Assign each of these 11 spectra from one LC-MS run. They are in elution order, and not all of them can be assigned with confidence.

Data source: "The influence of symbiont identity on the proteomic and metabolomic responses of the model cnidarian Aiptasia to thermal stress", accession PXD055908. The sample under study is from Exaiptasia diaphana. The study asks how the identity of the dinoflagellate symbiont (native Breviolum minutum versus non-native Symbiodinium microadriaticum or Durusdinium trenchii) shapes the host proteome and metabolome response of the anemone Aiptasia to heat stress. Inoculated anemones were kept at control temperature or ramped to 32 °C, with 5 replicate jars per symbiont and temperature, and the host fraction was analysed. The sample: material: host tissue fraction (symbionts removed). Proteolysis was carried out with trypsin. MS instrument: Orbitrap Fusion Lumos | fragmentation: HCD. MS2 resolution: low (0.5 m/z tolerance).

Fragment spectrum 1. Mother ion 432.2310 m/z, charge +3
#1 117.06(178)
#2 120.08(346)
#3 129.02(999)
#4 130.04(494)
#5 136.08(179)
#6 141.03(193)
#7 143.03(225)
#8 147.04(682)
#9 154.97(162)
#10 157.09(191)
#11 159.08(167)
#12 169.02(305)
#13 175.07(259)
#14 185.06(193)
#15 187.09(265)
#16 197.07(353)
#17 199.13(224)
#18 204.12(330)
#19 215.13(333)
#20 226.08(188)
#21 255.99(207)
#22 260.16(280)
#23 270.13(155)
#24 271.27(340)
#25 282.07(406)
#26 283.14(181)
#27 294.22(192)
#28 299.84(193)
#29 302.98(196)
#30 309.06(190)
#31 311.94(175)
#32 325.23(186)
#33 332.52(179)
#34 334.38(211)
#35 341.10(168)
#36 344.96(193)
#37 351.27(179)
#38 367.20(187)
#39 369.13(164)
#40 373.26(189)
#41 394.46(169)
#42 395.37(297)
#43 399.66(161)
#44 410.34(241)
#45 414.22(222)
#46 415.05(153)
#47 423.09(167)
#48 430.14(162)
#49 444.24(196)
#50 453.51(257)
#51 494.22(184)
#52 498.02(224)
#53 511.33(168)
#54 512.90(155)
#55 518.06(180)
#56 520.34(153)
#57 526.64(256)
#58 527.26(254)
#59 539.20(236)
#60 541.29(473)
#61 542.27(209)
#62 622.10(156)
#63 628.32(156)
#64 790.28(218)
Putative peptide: [Carbamidomethyl]-SQHEQSPAIIK
How sure: 0.50
Lower-ranked matches: SQH[Carbamidomethyl]EQSPAIIK (prob. 0.20); none of these (prob. 0.30)
Same sequence; the site is what is uncertain.
Precursor neutral mass: 1293.671 Da
Matched peaks, taking the likeliest candidate:
m/z 117.06: a1
m/z 129.02: y1-H2O
m/z 147.04: y1
m/z 260.16: y2
m/z 270.13: b4^2
m/z 271.27: y5^2
m/z 334.38: b5^2
m/z 373.26: y3
m/z 444.24: y4
m/z 539.20: b4
m/z 541.29: y5
m/z 542.27: y5 M+1
m/z 628.32: y6

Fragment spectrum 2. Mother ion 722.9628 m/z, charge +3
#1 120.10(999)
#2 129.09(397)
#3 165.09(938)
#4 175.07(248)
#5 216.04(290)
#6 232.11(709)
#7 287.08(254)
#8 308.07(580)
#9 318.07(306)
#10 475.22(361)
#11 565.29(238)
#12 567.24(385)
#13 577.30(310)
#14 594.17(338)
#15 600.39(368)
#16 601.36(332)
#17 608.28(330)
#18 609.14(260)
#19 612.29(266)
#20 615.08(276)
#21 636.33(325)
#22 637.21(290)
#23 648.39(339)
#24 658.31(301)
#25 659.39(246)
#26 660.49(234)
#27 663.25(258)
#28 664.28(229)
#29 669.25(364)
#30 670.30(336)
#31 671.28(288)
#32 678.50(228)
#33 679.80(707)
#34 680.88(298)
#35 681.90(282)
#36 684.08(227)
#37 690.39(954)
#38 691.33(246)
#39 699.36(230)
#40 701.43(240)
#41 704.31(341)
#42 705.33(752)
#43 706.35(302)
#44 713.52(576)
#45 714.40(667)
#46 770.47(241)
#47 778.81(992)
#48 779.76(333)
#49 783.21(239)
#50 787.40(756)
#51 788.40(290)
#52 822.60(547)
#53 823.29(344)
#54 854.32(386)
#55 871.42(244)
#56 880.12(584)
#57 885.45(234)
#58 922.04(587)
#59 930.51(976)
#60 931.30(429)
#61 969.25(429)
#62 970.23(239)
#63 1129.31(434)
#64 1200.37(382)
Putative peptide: FC[Carbamidomethyl]TNAQSSAAC[Carbamidomethyl]DANH[Carbamidomethyl]QDGR
How sure: 0.70
Lower-ranked matches: none of these (prob. 0.30)
Precursor neutral mass: 2165.867 Da
Matched peaks:
m/z 120.10: imm(F)
m/z 175.07: y1
m/z 232.11: y2
m/z 308.07: b2
m/z 475.22: y4
m/z 565.29: y9^2
m/z 594.17: b5
m/z 636.33: y11^2
m/z 648.39: b12-H2O^2
m/z 669.25: y5
m/z 679.80: y12^2
m/z 783.21: y6
m/z 787.40: y14^2
m/z 822.60: y15^2
m/z 854.32: y7
m/z 880.12: y16^2
m/z 930.51: y17^2
m/z 969.25: y8
m/z 970.23: y8 M+1
m/z 1129.31: y9
m/z 1200.37: y10

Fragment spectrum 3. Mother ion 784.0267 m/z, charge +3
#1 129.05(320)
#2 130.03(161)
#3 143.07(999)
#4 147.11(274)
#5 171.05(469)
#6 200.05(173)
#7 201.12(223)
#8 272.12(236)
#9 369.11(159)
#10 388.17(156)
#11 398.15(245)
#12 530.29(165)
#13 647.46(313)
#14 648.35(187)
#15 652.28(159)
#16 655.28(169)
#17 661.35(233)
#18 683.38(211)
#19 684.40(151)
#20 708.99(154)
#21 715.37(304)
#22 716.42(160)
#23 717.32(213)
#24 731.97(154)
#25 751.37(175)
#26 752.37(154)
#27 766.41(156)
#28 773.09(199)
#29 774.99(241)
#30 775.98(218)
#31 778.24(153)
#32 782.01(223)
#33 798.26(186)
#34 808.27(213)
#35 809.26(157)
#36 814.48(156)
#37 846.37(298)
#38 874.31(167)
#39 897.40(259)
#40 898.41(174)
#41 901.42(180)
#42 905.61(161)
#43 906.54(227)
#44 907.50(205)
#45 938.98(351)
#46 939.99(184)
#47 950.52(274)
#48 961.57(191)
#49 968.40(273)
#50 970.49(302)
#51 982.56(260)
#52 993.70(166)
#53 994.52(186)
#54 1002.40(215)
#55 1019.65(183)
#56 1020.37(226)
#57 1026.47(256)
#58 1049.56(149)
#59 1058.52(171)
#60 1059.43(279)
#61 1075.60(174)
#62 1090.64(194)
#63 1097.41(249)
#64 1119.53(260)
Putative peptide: AVESSGQEM[Oxidation]LNEGH[Carbamidomethyl]FASDQIK
How sure: 0.70
Lower-ranked matches: none of these (prob. 0.30)
Precursor neutral mass: 2349.058 Da
Matched peaks:
m/z 129.05: y1-H2O
m/z 143.07: a2
m/z 147.11: y1
m/z 171.05: b2
m/z 272.12: a3
m/z 369.11: b4-H2O
m/z 388.17: y3
m/z 530.29: y9^2
m/z 652.28: y11^2
m/z 661.35: y6
m/z 778.24: precursor-H2O^3
m/z 782.01: y13^2
m/z 808.27: y7
m/z 846.37: y14^2
m/z 938.98: y16^2
m/z 982.56: y17^2
m/z 1002.40: y8
m/z 1059.43: y9
m/z 1090.64: y19^2

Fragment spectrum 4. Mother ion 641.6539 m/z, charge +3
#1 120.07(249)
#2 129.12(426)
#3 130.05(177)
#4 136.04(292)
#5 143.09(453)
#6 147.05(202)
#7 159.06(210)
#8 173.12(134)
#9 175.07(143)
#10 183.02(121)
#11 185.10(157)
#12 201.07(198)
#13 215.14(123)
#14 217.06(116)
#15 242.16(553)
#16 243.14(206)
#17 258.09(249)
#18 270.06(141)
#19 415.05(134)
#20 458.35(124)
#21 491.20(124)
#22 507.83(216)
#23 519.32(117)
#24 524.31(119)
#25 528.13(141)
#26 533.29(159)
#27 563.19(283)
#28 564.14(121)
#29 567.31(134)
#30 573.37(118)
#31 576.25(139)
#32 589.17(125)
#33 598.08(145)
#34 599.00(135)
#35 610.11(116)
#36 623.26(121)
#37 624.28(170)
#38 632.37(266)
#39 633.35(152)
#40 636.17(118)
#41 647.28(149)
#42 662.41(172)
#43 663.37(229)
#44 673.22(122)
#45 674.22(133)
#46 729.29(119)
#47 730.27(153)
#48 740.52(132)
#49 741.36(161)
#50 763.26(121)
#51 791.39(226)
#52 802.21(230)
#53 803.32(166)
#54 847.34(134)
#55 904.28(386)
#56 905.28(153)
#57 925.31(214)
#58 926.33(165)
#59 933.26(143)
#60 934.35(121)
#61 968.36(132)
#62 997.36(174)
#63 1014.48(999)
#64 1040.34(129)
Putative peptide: GAIEAGVEGVNPHQPGFDK via the M+1 peak
How sure: 0.85
Lower-ranked matches: GAIEAGVEGVN[Deamidated]PHQPGFDK (prob. 0.10)
The 1 Da shift has two readings: isotope or deamidation.
Mods: none
Explained intensity: 22%
From protein: LIM and SH3 domain protein 1 (A0A913XLJ9)
Precursor neutral mass: 1921.940 Da (M+1 peak)
Matched peaks, taking the likeliest candidate:
m/z 120.07: imm(F)
m/z 129.12: b2 or y1-H2O
m/z 147.05: y1
m/z 242.16: b3
m/z 563.19: y5
m/z 564.14: y5 M+1
m/z 598.08: b7 or y11^2
m/z 673.22: y6-H2O
m/z 674.22: y6-NH3
m/z 925.31: y8
m/z 933.26: y18^2
m/z 997.36: b11

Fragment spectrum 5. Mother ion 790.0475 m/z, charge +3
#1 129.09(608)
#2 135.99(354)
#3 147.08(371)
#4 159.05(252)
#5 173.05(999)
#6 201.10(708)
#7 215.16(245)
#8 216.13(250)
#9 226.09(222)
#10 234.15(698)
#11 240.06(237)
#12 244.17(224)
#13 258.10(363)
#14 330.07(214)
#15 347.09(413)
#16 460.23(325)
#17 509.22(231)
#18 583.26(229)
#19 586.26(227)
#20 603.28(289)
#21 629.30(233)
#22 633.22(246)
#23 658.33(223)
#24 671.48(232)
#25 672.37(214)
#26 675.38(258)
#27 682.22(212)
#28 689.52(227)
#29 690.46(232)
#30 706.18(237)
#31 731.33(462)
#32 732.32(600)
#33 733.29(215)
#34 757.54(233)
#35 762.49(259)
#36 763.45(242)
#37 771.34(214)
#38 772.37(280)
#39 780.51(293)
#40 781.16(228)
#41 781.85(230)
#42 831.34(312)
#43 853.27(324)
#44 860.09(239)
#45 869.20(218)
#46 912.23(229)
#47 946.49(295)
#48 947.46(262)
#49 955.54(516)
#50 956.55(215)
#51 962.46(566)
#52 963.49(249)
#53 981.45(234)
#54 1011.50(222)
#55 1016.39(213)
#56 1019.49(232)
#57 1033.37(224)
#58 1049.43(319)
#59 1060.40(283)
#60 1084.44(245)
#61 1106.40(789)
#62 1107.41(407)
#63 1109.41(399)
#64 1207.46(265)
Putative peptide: AEEQSADILHNVNDVETAQQR via the M+1 peak
How sure: 0.99
Mods: none
Explained intensity: 33%
From protein: Calponin-homology (CH) domain-containing protein (A0A913XUK2)
Precursor neutral mass: 2367.121 Da (M+1 peak)
Matched peaks:
m/z 173.05: a2
m/z 201.10: b2
m/z 216.13: y3^2
m/z 330.07: b3
m/z 586.26: y5-NH3
m/z 603.28: y5
m/z 706.18: y12^2
m/z 731.33: b7
m/z 732.32: y6
m/z 733.29: y6 M+1
m/z 762.49: y13^2
m/z 831.34: y7
m/z 912.23: y16^2
m/z 946.49: y8
m/z 955.54: y17^2
m/z 1019.49: y18^2
m/z 1033.37: b19^2
m/z 1060.40: y9
m/z 1084.44: y19^2

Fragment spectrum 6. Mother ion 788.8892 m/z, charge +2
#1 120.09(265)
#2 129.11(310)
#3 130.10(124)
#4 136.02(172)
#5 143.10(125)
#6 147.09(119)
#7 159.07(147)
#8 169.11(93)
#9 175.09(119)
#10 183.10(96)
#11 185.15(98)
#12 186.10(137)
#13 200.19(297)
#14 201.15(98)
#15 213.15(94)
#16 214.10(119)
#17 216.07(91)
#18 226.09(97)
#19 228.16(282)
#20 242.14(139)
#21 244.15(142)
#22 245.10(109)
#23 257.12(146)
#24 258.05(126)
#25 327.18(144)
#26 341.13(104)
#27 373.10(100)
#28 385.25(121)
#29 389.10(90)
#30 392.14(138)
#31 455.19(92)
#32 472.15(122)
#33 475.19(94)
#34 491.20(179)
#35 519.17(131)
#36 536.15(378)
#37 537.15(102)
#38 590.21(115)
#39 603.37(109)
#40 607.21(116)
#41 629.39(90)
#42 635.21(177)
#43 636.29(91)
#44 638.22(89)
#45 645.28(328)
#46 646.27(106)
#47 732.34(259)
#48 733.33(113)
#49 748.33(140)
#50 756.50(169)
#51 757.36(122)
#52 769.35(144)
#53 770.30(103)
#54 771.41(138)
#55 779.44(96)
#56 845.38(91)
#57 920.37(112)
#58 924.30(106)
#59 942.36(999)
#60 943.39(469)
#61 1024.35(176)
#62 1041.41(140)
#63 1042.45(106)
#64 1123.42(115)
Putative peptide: [Carbamidomethyl]-SPFM[Oxidation]VPISPAGDASK
How sure: 0.70
Lower-ranked matches: none of these (prob. 0.30)
Precursor neutral mass: 1575.764 Da
Matched peaks:
m/z 120.09: imm(F)
m/z 129.11: y1-H2O
m/z 147.09: y1
m/z 214.10: a2
m/z 216.07: y2-H2O
m/z 242.14: b2
m/z 389.10: b3
m/z 536.15: b4
m/z 537.15: b4 M+1
m/z 607.21: a5
m/z 635.21: b5
m/z 636.29: b5 M+1
m/z 645.28: y7
m/z 646.27: y7 M+1
m/z 732.34: b6 or y8
m/z 845.38: y9 or b7
m/z 942.36: y10
m/z 943.39: y10 M+1
m/z 1041.41: y11
m/z 1042.45: y11 M+1

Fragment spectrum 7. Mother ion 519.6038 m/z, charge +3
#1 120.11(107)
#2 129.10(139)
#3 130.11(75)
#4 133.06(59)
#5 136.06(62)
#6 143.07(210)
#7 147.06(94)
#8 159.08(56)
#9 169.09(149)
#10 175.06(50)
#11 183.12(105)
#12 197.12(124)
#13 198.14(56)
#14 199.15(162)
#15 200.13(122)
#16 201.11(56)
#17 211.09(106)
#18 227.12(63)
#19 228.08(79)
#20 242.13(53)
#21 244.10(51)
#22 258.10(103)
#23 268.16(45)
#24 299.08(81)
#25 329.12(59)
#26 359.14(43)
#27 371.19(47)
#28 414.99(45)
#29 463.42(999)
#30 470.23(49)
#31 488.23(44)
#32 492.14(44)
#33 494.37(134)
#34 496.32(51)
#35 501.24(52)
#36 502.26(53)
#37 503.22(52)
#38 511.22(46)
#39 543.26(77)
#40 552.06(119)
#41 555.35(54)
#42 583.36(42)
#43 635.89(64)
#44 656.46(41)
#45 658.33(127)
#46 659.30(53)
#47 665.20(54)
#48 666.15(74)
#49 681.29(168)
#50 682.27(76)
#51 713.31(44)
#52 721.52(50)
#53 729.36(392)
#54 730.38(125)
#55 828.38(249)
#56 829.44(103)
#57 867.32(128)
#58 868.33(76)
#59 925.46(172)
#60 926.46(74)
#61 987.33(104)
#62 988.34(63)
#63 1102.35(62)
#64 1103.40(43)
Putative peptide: ILNIDPEHQWYK via the M+1 peak
How sure: 0.99
Mods: none
Explained intensity: 18%
From protein: Growth factor receptor-bound protein 2 (A0A913XAE1)
Precursor neutral mass: 1555.790 Da (M+1 peak)
Matched peaks:
m/z 129.10: y1-H2O
m/z 136.06: imm(Y)
m/z 147.06: y1
m/z 159.08: imm(W)
m/z 199.15: a2
m/z 227.12: b2
m/z 494.37: y7^2
m/z 496.32: y3
m/z 552.06: y8^2
m/z 987.33: y7
m/z 988.34: y7 M+1
m/z 1102.35: y8
m/z 1103.40: y8 M+1

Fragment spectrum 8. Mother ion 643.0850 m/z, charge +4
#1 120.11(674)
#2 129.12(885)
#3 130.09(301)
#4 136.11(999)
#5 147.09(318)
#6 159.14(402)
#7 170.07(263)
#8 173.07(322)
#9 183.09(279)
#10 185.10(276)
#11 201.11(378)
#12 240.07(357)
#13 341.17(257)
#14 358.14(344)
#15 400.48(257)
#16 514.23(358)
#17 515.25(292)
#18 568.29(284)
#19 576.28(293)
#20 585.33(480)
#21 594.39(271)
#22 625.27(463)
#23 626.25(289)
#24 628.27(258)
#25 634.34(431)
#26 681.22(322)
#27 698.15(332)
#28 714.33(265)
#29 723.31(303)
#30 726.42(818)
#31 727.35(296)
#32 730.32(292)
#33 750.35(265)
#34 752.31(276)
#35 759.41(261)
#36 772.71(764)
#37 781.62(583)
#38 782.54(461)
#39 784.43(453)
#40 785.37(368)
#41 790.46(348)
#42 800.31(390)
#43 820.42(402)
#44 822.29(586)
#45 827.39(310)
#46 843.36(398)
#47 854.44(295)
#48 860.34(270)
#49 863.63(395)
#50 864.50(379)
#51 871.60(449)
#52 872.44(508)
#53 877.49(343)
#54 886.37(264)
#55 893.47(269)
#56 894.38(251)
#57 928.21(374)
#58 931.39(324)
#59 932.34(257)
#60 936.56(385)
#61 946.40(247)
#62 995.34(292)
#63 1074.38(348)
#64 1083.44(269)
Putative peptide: VKLPFIEYQGDKVQD[Carbamidomethyl]ANFC[Carbamidomethyl]IK
How sure: 0.50
Lower-ranked matches: VKLPFIEYQGD[Carbamidomethyl]KVQDANFC[Carbamidomethyl]IK (prob. 0.20); none of these (prob. 0.30)
Same sequence; the site is what is uncertain.
Precursor neutral mass: 2568.311 Da
Matched peaks, taking the likeliest candidate:
m/z 120.11: imm(F)
m/z 129.12: y1-H2O
m/z 136.11: imm(Y)
m/z 147.09: y1
m/z 341.17: b3
m/z 568.29: b5-NH3
m/z 585.33: b5
m/z 681.22: y5
m/z 698.15: y11^2
m/z 726.42: y12^2
m/z 750.35: b13-H2O^2
m/z 752.31: y6
m/z 759.41: b13^2
m/z 781.62: y19^3 or y13-H2O^2
m/z 790.46: y13^2
m/z 827.39: b7
m/z 936.56: y15^2

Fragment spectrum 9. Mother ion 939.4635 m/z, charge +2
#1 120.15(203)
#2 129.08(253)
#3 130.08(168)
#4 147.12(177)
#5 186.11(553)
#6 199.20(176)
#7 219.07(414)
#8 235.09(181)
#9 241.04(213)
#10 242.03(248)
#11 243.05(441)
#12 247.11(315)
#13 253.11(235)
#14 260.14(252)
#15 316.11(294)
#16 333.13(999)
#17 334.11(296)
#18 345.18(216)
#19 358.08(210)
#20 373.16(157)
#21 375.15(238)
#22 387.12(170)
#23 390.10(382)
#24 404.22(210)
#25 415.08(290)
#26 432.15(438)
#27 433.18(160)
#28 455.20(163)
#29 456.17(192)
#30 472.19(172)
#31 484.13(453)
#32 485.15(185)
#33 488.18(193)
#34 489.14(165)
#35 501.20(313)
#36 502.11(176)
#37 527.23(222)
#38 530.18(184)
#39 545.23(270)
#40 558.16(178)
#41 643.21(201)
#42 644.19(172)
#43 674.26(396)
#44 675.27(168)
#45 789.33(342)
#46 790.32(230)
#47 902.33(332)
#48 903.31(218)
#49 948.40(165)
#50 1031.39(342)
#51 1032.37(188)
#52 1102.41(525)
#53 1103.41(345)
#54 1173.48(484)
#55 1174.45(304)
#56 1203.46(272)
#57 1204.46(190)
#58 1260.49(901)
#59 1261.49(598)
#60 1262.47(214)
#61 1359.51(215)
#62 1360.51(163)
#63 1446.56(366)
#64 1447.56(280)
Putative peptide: GQM[Oxidation]VSVSAAELDE[Carbamidomethyl]LDLK
How sure: 0.65
Lower-ranked matches: none of these (prob. 0.35)
Precursor neutral mass: 1876.912 Da
Matched peaks:
m/z 129.08: y1-H2O
m/z 147.12: y1
m/z 186.11: b2
m/z 242.03: y2-H2O
m/z 243.05: y2-NH3
m/z 260.14: y2
m/z 316.11: b3-NH3
m/z 333.13: b3
m/z 358.08: y3-NH3
m/z 375.15: y3
m/z 415.08: b4-NH3
m/z 432.15: b4
m/z 433.18: b4 M+1
m/z 488.18: y4
m/z 501.20: b5-H2O
m/z 674.26: y5
m/z 675.27: y5 M+1
m/z 789.33: y6
m/z 902.33: y7
m/z 903.31: y7 M+1
m/z 1031.39: y8
m/z 1032.37: y8 M+1
m/z 1102.41: y9
m/z 1103.41: y9 M+1
m/z 1173.48: y10
m/z 1174.45: y10 M+1
m/z 1204.46: b12
m/z 1260.49: y11
m/z 1261.49: y11 M+1
m/z 1359.51: y12
m/z 1360.51: y12 M+1
m/z 1446.56: y13
m/z 1447.56: y13 M+1

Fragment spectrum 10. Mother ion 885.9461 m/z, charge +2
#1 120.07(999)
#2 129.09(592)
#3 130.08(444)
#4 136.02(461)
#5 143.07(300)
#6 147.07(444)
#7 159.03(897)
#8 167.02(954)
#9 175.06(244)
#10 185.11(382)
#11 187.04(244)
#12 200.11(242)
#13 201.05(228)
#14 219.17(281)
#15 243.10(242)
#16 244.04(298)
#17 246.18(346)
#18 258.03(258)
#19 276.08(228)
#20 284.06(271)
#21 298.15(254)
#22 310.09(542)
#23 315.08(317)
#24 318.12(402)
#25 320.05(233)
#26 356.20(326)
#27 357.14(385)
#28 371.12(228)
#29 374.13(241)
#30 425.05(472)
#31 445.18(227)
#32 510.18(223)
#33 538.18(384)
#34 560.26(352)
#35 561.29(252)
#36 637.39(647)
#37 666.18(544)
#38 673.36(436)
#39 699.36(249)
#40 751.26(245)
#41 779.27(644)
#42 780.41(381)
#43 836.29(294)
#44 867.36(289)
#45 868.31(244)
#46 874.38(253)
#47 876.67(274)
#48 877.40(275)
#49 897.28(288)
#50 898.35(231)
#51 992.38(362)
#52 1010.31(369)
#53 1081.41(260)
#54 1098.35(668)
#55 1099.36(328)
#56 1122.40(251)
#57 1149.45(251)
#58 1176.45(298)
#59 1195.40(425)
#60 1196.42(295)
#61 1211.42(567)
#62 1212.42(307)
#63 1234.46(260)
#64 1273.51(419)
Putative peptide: H[Carbamidomethyl]DDIGAIGFDLWQVK
How sure: 0.30
Lower-ranked matches: [Carbamidomethyl]-HDDIGAIGFDLWQVK (prob. 0.25); HD[Carbamidomethyl]DIGAIGFDLWQVK (prob. 0.20); none of these (prob. 0.25)
Same sequence; the site is what is uncertain.
Precursor neutral mass: 1769.878 Da
Matched peaks, taking the likeliest candidate:
m/z 120.07: imm(F)
m/z 129.09: y1-H2O
m/z 147.07: y1
m/z 159.03: imm(W)
m/z 167.02: a1
m/z 246.18: y2
m/z 310.09: b2
m/z 356.20: y3-H2O
m/z 374.13: y3
m/z 425.05: b3
m/z 510.18: a4
m/z 538.18: b4
m/z 560.26: y4
m/z 666.18: b6
m/z 673.36: y5
m/z 699.36: b12^2
m/z 751.26: a7
m/z 779.27: b7
m/z 780.41: b7 M+1
m/z 836.29: b8
m/z 876.67: precursor-H2O^2
m/z 992.38: y8
m/z 1098.35: b10
m/z 1099.36: b10 M+1
m/z 1176.45: y10
m/z 1211.42: b11
m/z 1212.42: b11 M+1

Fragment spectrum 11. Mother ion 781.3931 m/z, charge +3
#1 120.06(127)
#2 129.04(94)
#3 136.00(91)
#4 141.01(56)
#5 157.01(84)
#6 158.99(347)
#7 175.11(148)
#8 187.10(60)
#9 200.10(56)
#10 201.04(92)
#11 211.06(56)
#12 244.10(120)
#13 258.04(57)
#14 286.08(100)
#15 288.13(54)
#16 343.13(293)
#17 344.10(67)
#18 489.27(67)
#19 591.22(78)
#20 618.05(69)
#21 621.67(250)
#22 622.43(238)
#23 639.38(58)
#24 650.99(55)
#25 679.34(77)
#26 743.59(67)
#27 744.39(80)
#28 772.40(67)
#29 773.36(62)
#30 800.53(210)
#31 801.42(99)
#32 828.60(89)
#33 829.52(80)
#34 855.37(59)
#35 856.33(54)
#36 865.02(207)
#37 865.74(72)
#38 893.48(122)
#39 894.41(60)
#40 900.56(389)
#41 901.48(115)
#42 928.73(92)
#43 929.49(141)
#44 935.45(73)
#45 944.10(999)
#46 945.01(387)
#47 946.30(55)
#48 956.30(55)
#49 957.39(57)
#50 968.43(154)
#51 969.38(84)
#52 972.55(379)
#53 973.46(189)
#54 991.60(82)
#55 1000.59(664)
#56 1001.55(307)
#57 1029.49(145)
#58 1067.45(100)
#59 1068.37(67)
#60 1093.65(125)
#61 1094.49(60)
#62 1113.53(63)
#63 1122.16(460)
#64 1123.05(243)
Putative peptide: VGE[Carbamidomethyl]LSAELEDLRNQLEQADR
How sure: 0.60
Lower-ranked matches: [Carbamidomethyl]-VGELSAELEDLRNQLEQADR (prob. 0.10); none of these (prob. 0.30)
Same sequence; the site is what is uncertain.
Precursor neutral mass: 2341.157 Da
Matched peaks, taking the likeliest candidate:
m/z 129.04: a2
m/z 157.01: b2
m/z 175.11: y1
m/z 343.13: b3
m/z 489.27: y4
m/z 621.67: y10^2
m/z 679.34: y11^2
m/z 800.53: y13^2
m/z 865.02: y14^2
m/z 900.56: y15^2
m/z 944.10: y16^2
m/z 991.60: b17^2 or y17-H2O^2
m/z 1000.59: y17^2
m/z 1093.65: y18^2
m/z 1122.16: y19^2